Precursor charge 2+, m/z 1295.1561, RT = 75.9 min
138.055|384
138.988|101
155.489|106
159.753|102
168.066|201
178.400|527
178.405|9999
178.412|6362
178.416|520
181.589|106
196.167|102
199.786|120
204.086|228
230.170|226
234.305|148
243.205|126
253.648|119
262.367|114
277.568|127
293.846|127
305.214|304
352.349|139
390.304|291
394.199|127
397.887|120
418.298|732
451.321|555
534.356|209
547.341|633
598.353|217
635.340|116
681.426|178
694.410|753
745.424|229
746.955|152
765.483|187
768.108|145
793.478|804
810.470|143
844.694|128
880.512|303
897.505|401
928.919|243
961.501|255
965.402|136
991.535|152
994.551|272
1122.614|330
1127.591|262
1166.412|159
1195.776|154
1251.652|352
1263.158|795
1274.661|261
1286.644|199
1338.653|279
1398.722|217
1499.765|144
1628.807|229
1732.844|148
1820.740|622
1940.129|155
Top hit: (tmtpro)-LEFVSNQEFTESEFM(ox)K(tmtpro)
Estimated confidence: high, 99%
Other possibilities: nothing close
Modifications: a TMTpro tag on the N-terminus, oxidation on M15 and a TMTpro tag on K16; Formula: C104[13C]14H179N21[15N]4O37S; Theoretical neutral mass: 2588.2966 Da; Backbone bonds with an ion: 14 of 15; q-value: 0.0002; Protein match: RNA polymerase-associated protein RTF1 homolog (RTF1, Q92541); Precursor neutral mass: 2588.298 Da; Residues whose order the peaks leave open: S12-E13
Ion assignments: whole tag 305.214, a1 390.304, b1 418.298, y1 451.321, y2-CH4SO 534.356, b2 547.341, y2 598.353, y3-CH4SO 681.426, b3 694.410, y3 745.424, a4 765.483, b4 793.478, y4-CH4SO 810.470, b5 880.512, y5-CH4SO 897.505, y5 961.501, b6 994.551, b7 1122.614, y7-CH4SO 1127.591, b8 1251.652, p-CH4SO^2+ 1263.158, y8-CH4SO 1274.661, p-NH3^2+ 1286.644, y8 1338.653, b9 1398.722, b10 1499.765, b11 1628.807, y12-CH4SO 1732.844

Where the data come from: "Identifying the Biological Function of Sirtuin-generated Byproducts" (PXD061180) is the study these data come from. Biological source: Homo sapiens. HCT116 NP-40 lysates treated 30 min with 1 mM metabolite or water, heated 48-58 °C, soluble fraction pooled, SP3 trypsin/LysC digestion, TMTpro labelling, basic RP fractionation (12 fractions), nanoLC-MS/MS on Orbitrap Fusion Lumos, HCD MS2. Sample details: strain: HCT116; material: cell lysate; extract: soluble fraction after 48-58 °C heat gradient; multiplexed treatments: water control, O-acetyl-ADP-ribose, ADP-ribose, nicotinamide, NAD, AMP (1 mM each). The proteins had been digested by trypsin. Fragmentation: HCD; instrument: Orbitrap Fusion Lumos.